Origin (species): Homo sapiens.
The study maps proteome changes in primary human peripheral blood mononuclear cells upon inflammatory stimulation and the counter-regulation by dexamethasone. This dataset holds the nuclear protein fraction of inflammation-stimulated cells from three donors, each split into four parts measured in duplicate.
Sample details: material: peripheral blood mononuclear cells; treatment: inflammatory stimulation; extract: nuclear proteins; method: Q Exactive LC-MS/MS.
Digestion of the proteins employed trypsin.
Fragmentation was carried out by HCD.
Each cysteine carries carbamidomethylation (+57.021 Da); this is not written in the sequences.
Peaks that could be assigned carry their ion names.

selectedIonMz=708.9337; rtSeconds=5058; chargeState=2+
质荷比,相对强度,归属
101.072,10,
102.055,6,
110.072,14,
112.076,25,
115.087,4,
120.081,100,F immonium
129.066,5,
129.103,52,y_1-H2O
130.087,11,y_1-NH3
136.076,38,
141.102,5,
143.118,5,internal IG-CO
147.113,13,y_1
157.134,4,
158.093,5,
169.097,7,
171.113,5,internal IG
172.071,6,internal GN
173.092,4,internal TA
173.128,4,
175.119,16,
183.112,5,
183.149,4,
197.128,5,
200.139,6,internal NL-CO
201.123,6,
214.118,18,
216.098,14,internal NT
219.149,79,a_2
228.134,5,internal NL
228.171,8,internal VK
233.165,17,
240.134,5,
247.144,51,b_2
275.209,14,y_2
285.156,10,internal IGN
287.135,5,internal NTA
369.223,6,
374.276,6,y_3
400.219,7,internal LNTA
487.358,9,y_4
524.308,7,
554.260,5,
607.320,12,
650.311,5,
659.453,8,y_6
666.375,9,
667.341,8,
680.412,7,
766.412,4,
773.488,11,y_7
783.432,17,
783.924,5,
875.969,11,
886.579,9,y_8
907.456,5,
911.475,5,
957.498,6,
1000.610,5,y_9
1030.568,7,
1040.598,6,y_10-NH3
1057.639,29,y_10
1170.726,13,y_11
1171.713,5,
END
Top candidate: VFIGNLNTALVKK (confidence 0.80) / VFIGNLNTAIVKK (confidence 0.20)
Leucine and isoleucine cannot be told apart here.
Observed mass: 1415.853 Da